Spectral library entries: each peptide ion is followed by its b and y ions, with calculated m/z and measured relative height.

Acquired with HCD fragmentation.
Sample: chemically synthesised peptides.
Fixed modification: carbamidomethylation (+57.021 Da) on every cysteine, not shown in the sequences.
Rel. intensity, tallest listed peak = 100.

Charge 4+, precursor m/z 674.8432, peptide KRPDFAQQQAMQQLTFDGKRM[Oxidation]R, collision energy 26
175.119 <10> = y1
285.203 <5> = b2
332.190 <13> = y5++
358.198 <15> = b6++
422.227 <35> = b7++
478.255 <11> = y3
486.257 <49> = b8++
497.283 <12> = b4
509.590 <8> = y12+++
513.761 <9> = y8++
533.269 <14> = y13+++
550.286 <58> = b9++
570.303 <28> = y9++
585.804 <33> = b10++
618.642 <12> = y15+++
634.332 <27> = y10++
644.352 <9> = b5
651.325 <22> = b11++
661.328 <9> = y16+++
698.362 <63> = y11++
715.389 <27> = b6
763.882 <78> = y12++
779.383 <16> = b13++
799.401 <100> = y13++
843.447 <26> = b7
863.430 <77> = y14++
925.467 <12> = y7
927.459 <41> = y15++
971.506 <11> = b8
991.488 <12> = y16++

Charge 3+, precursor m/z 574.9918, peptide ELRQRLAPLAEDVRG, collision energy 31
331.209 <63> = y3
342.201 <3> = b5++
399.235 <1> = b3
428.730 <4> = y8++
434.262 <2> = b7++
446.236 <2> = y4
539.330 <1> = b9++
639.370 <2> = b11++
646.315 <4> = y6
696.883 <100> = b12++
746.418 <2> = b13++
759.400 <1> = y7
856.452 <6> = y8

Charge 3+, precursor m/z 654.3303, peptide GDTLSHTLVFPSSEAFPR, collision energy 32
173.056 <1> = b2
175.119 <4> = y1
272.172 <11> = y2
274.103 <3> = b3
387.187 <1> = b4
397.196 <1> = y7++
413.209 <3> = b8++
419.240 <13> = y3
445.722 <64> = y8++
462.743 <2> = b9++
474.219 <1> = b5
490.277 <32> = y4
519.256 <11> = y9++
536.277 <1> = b10++
611.278 <6> = b6
619.320 <16> = y5
706.352 <41> = y6
712.326 <19> = b7
793.384 <65> = y7
825.410 <32> = b8
844.444 <1> = y15++
890.437 <100> = y8
924.479 <56> = b9
1037.505 <11> = y9
1071.547 <22> = b10
1136.573 <2> = y10
1249.658 <1> = y11

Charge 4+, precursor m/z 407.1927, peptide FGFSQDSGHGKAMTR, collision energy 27
175.119 <7> = y1
205.097 <28> = b2
267.478 <4> = y7+++
276.167 <6> = y2
315.496 <7> = y9+++
332.184 <4> = y6++
352.166 <5> = b3
353.838 <1> = y10+++
396.524 <3> = y11+++
400.713 <13> = y7++
425.535 <6> = y12+++
429.224 <12> = y8++
439.198 <4> = b4
472.740 <40> = y9++
474.558 <7> = y13+++
478.244 <13> = y4
493.565 <3> = y14+++
530.254 <69> = y10++
594.283 <19> = y11++
606.339 <4> = y5
637.799 <100> = y12++
663.361 <20> = y6
800.420 <3> = y7
944.473 <2> = y9
1059.500 <3> = y10

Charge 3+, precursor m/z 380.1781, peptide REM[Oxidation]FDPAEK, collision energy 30
147.113 <59> = y1
217.097 <29> = b3++
222.626 <21> = y4++
276.155 <21> = y2
286.151 <37> = b2
347.193 <29> = y3
433.186 <100> = b3
444.245 <93> = y4
580.255 <19> = b4
695.282 <9> = b5

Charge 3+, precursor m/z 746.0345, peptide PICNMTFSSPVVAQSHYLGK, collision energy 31
147.113 <33> = y1
159.113 <19> = y3++
204.134 <31> = y2
211.144 <42> = b2
317.218 <18> = y3
371.175 <24> = b3
452.238 <21> = y8++
480.282 <22> = y4
485.218 <23> = b4
551.306 <7> = y10++
599.833 <57> = y11++
616.258 <21> = b5
617.341 <21> = y5
643.349 <19> = y12++
704.373 <44> = y6
717.306 <32> = b6
760.399 <10> = y14++
810.923 <25> = y15++
832.431 <37> = y7
864.374 <17> = b7
876.443 <9> = y16++
903.468 <100> = y8
933.464 <14> = y17++
1002.537 <63> = y9
1013.480 <20> = y18++
1038.438 <23> = b9
1101.605 <13> = y10
1198.658 <54> = y11
1234.559 <15> = b11
1285.690 <11> = y12
1372.722 <14> = y13
1519.790 <7> = y14

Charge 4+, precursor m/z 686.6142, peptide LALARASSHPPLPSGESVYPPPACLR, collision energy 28
175.119 <1> = y1
185.128 <1> = b2
308.665 <4> = y5++
357.192 <21> = y6++
405.718 <100> = y7++
485.940 <1> = b15+++
487.250 <10> = y8++
519.271 <1> = y4
528.955 <1> = b16+++
557.965 <3> = b17+++
607.854 <6> = b12++
616.324 <14> = y5
687.679 <1> = y19+++
699.896 <3> = b14++
713.376 <37> = y6
728.407 <4> = b15++
792.928 <12> = b16++
810.429 <79> = y7
836.444 <38> = b17++
885.979 <70> = b18++
907.511 <13> = b9
967.510 <50> = b19++
973.492 <7> = y8
1214.700 <3> = b12